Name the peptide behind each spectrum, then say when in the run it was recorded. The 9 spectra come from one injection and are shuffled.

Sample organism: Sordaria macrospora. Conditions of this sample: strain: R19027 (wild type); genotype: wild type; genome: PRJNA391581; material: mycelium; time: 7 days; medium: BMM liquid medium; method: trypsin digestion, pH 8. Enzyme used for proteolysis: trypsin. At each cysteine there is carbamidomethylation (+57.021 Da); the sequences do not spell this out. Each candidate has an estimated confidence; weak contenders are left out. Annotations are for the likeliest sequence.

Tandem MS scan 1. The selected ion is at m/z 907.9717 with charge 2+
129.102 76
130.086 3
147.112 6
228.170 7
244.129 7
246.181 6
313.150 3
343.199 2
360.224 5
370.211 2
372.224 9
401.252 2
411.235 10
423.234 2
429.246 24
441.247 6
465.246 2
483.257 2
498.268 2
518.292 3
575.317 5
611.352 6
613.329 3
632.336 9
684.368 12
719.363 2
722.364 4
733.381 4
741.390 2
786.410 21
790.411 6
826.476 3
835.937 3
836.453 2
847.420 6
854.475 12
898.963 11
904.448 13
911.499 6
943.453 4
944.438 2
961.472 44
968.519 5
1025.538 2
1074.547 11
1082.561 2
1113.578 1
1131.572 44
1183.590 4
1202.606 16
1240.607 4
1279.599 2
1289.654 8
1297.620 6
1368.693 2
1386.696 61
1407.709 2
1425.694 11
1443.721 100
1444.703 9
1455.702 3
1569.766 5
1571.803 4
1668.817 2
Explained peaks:
147.112,y_1
246.181,y_2
360.224,y_3
518.292,y_5
575.317,y_6
632.336,y_7
733.381,y_8
790.411,y_9
847.420,y_10
904.448,y_11
961.472,y_12
1074.547,y_13
1131.572,y_14
1202.606,y_15
1289.654,y_16
1386.696,y_17
1443.721,y_18
722.364,y_18++
1571.803,y_19
786.410,y_19++
835.937,y_20++
244.129,b_3
372.224,b_4
429.246,b_5
613.329,b_7
684.368,b_8
741.390,b_9
854.475,b_10
911.499,b_11
968.519,b_12
1025.538,b_13
1082.561,b_14
1183.590,b_15
1455.702,b_19
1569.766,b_20
1668.817,b_21
129.102,y_1-H2O
130.086,y_1-NH3
228.170,y_2-H2O
343.199,y_3-NH3
943.453,y_12-H2O
944.438,y_12-NH3
1113.578,y_14-H2O
1368.693,y_17-H2O
1425.694,y_18-H2O
411.235,b_5-H2O
836.453,b_10-H2O
719.363,b_19-H2O++
401.252,a_5
826.476,a_10
898.963,precursor-H2O++
313.150,internal GPSA
370.211,internal KGPS
483.257,internal PSAGLG
Peptide call: SGVKGPSAGLGGGGTGGGTNVK (0.99)
tR = 13.6 min

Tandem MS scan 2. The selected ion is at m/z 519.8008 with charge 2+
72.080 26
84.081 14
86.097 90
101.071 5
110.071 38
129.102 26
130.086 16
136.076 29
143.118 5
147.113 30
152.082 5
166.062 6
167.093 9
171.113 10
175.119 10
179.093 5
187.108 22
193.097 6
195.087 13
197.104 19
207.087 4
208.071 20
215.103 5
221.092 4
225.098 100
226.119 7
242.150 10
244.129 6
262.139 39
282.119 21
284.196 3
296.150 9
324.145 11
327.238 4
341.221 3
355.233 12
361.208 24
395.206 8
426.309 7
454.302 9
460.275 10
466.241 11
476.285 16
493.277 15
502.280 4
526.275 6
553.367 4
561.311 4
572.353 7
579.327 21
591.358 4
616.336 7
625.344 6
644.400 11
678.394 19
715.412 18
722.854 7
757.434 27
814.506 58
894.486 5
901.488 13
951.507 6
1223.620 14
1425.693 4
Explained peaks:
147.113,y_1
262.139,y_2
361.208,y_3
460.275,y_4
644.400,y_6
814.506,y_8
476.285,y_9++
225.098,b_2
282.119,b_3
395.206,b_4
466.241,b_5
579.327,b_6
678.394,b_7
129.102,y_1-H2O
130.086,y_1-NH3
244.129,y_2-H2O
207.087,b_2-H2O
561.311,b_6-H2O
197.104,a_2
143.118,internal GL-CO
167.093,internal HG-CO
171.113,internal GL
187.108,internal VD-CO
195.087,internal HG
215.103,internal VD
242.150,internal GLA
284.196,internal ALV
355.233,internal GLAL
72.080,imm(V)
84.081,imm(K-NH3)
86.097,imm(L/I)
110.071,imm(H)
Peptide call: SHGLALVVDK (0.99)
tR = 24.1 min

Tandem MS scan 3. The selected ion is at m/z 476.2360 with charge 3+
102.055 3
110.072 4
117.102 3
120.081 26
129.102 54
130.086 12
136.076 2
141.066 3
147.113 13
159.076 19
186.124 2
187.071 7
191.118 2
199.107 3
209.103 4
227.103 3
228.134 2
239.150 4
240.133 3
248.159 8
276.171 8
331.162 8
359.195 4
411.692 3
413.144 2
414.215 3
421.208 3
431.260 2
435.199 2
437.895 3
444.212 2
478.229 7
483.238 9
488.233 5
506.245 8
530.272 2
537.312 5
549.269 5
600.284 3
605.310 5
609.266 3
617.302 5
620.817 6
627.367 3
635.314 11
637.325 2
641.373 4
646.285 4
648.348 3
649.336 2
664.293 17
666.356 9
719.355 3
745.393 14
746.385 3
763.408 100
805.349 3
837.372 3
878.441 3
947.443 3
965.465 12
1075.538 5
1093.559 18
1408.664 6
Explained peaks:
147.113,y_1
537.312,y_4
666.356,y_5
763.408,y_6
878.441,y_7
965.465,y_8
483.238,y_8++
1093.559,y_9
620.817,y_10++
414.215,y_10+++
437.895,y_11+++
187.071,b_2
549.269,b_5
664.293,b_6
129.102,y_1-H2O
130.086,y_1-NH3
648.348,y_5-H2O
649.336,y_5-NH3
745.393,y_6-H2O
746.385,y_6-NH3
1075.538,y_9-H2O
646.285,b_6-H2O
159.076,a_2
199.107,internal PE-CO
227.103,internal PE
276.171,internal FK
331.162,internal KSD
478.229,internal FKSD
530.272,internal PERF
617.302,internal PERFS
102.055,imm(E)
120.081,imm(F)
Peptide call: DAFKSDPERFSK (0.99)
tR = 14.5 min

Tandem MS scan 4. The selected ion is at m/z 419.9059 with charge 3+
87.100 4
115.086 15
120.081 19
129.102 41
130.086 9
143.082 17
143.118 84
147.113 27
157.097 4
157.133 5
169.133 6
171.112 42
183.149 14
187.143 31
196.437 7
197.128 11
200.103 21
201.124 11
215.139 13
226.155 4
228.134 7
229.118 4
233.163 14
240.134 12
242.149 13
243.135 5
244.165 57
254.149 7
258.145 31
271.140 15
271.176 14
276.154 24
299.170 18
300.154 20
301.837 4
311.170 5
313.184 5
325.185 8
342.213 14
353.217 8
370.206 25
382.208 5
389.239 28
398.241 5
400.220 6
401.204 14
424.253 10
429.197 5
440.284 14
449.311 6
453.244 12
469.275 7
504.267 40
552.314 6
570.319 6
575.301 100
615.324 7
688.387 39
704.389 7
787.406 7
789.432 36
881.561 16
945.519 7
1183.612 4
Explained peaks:
147.113,y_1
276.154,y_2
389.239,y_3
504.267,y_4
575.301,y_5
688.387,y_6
789.432,y_7
945.519,y_9
171.112,b_2
242.149,b_3
313.184,b_4
370.206,b_5
469.275,b_6
570.319,b_7
129.102,y_1-H2O
130.086,y_1-NH3
258.145,y_2-H2O
552.314,b_7-H2O
143.118,a_2
342.213,a_5
115.086,internal AA-CO
143.082,internal AA
157.097,internal GV
187.143,internal TL-CO
197.128,internal TL-H2O
200.103,internal AAG
201.124,internal VT
215.139,internal TL
228.134,internal AGV
229.118,internal DI
299.170,internal VAAG
300.154,internal LAD
401.204,internal TLAD
429.197,internal ADIE
Peptide call: AVAAGVTLADIEK (0.99)
tR = 49.4 min

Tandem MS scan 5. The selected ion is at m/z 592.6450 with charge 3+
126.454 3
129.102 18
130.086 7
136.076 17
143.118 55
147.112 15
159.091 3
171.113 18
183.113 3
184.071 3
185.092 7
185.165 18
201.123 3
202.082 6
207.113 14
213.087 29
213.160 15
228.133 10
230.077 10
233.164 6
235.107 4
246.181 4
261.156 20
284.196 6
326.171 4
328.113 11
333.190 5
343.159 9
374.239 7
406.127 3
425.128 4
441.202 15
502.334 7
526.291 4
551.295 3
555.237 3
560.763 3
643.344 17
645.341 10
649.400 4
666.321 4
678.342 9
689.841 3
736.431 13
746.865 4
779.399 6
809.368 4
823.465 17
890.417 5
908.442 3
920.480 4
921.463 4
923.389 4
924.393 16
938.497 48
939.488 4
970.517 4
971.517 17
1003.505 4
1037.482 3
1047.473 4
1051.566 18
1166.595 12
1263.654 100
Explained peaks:
147.112,y_1
261.156,y_2
374.239,y_3
502.334,y_4
649.400,y_5
736.431,y_6
823.465,y_7
938.497,y_8
1051.566,y_9
526.291,y_9++
1166.595,y_10
1263.654,y_11
689.841,y_12++
746.865,y_13++
171.113,b_2
284.196,b_3
129.102,y_1-H2O
130.086,y_1-NH3
920.480,y_8-H2O
921.463,y_8-NH3
143.118,a_2
185.092,internal DP-CO
202.082,internal ND-CO
207.113,internal SF-CO
213.087,internal DP
228.133,internal IN
230.077,internal ND
235.107,internal SF
326.171,internal PDI
328.113,internal DPD
343.159,internal IND
Peptide call: GLINDPDIDSSFKINK (0.99)
tR = 54.5 min

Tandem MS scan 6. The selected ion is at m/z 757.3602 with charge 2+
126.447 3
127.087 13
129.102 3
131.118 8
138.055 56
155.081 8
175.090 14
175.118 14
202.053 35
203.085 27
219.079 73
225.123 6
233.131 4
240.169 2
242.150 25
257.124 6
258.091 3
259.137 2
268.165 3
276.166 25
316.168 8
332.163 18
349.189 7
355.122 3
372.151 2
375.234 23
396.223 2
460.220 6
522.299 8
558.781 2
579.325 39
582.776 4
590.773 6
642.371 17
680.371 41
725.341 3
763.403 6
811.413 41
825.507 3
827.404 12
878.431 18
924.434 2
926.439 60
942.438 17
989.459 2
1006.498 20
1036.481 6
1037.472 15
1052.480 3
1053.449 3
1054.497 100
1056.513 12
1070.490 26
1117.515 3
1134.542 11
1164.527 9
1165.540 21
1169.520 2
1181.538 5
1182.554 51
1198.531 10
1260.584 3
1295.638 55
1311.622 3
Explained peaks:
175.118,y_1
276.166,y_2
375.234,y_3
522.299,y_4
579.325,y_5
680.371,y_6
811.413,y_7
926.439,y_8
1054.497,y_9
1182.554,y_10
1295.638,y_11
219.079,b_2
332.163,b_3
460.220,b_4
259.137,y_2-NH3
1036.481,y_9-H2O
1037.472,y_9-NH3
582.776,y_10-H2O++
155.081,b_2-CH4SO
268.165,b_3-CH4SO
396.223,b_4-CH4SO
242.150,internal LQ
257.124,internal QQ
372.151,internal QQD
Peptide call: AM[Oxidation]LQQDMTGFVTR (0.99)
tR = 51.3 min

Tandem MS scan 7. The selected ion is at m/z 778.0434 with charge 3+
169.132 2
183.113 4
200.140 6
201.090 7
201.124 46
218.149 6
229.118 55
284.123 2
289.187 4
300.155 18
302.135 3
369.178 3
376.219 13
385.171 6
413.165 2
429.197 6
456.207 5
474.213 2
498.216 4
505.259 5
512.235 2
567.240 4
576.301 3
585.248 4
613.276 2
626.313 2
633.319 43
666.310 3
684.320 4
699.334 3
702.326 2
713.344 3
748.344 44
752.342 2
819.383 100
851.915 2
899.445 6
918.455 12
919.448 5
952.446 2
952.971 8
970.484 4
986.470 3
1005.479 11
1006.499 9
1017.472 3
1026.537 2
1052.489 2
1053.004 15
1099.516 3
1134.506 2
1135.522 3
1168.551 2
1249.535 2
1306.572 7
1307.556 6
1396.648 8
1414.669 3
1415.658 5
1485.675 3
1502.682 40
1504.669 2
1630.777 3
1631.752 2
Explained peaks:
218.149,y_2
289.187,y_3
376.219,y_4
505.259,y_5
576.301,y_6
633.319,y_7
748.344,y_8
819.383,y_9
918.455,y_10
1005.479,y_11
1134.506,y_12
1249.535,y_13
1306.572,y_14
1502.682,y_16
1630.777,y_17
1052.489,y_22++
229.118,b_2
300.155,b_3
429.197,b_4
702.326,b_7
1026.537,b_10
1414.669,b_14
200.140,y_2-H2O
1485.675,y_16-NH3
512.235,b_5-H2O
613.276,b_6-H2O
684.320,b_7-H2O
1396.648,b_14-H2O
699.334,b_14-NH3++
201.124,a_2
284.123,internal AET-H2O
302.135,internal AET
369.178,internal PVGD
498.216,internal PVGDE
585.248,internal PVGDES
Peptide call: VEAETTAKPVGDESVADGAESAAK (0.99)
tR = 26.0 min

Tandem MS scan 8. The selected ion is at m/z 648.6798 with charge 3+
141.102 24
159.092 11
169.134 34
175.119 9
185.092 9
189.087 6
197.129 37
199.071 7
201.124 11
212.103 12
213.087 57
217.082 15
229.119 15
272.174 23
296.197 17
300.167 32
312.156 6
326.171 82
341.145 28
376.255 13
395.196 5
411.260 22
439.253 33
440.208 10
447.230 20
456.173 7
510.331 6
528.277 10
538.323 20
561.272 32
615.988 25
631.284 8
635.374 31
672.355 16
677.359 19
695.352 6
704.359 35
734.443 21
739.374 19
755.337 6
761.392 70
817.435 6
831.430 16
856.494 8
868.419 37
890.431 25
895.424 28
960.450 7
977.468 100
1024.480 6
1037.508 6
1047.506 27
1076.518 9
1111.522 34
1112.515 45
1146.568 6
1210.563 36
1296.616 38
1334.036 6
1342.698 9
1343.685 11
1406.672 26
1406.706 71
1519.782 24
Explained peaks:
376.255,y_3
677.359,y_5
895.424,y_7
1024.480,y_8
1111.522,y_9
1210.563,y_10
1406.706,y_12
1519.782,y_13
197.129,b_2
312.156,b_3
538.323,b_5
635.374,b_6
734.443,b_7
1047.506,y_9-CH4SO
1342.698,y_12-CH4SO
695.352,y_12-NH3++
169.134,a_2
510.331,a_5
296.197,internal PVV
326.171,internal PDL
439.253,internal PDLI
159.092,imm(W)
Peptide call: VPDLIPVVSEAM[Oxidation]WDTKK (0.99)
Another precursor seems to contribute: IWLDPNEVSEISNANSR [z=3] - y_1 175.119, y_4 447.230, y_5 561.272, b_6 739.374, y_7 761.392, b_7 868.419, y_8 890.431, y_9 977.468
tR = 68.1 min

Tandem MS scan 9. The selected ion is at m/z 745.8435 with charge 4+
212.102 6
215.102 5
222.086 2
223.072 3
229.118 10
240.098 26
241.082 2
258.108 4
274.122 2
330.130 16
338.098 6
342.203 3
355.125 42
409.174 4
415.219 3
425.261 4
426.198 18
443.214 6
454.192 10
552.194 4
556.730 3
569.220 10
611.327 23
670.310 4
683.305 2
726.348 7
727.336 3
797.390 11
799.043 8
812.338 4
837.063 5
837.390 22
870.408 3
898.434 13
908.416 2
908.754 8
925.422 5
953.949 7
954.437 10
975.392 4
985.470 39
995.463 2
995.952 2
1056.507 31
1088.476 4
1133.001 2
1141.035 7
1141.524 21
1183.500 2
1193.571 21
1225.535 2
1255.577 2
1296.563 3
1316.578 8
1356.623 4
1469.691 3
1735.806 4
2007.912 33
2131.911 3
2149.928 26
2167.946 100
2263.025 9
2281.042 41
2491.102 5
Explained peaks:
425.261,y_3
611.327,y_5
726.348,y_6
797.390,y_7
898.434,y_8
985.470,y_9
1056.507,y_10
1193.571,y_11
1356.623,y_12
1469.691,y_13
1735.806,y_15
925.422,y_16++
953.949,y_17++
2007.912,y_18
2167.946,y_19
2281.042,y_20
1141.035,y_20++
837.063,y_22+++
908.416,y_24+++
258.108,b_2
670.310,y_12-NH3++
995.463,y_18-H2O++
995.952,y_18-NH3++
2149.928,y_19-H2O
2263.025,y_20-H2O
2491.102,y_22-H2O
240.098,b_2-H2O
241.082,b_2-NH3
355.125,b_3-H2O
454.192,b_4-H2O
569.220,b_5-H2O
215.102,internal DV
229.118,internal DI
274.122,internal IC
330.130,internal DVD
342.203,internal DII
443.214,internal DVDI
Peptide call: EQDVDIICTGNHELYHASTADGEHLR (0.99)
tR = 40.8 min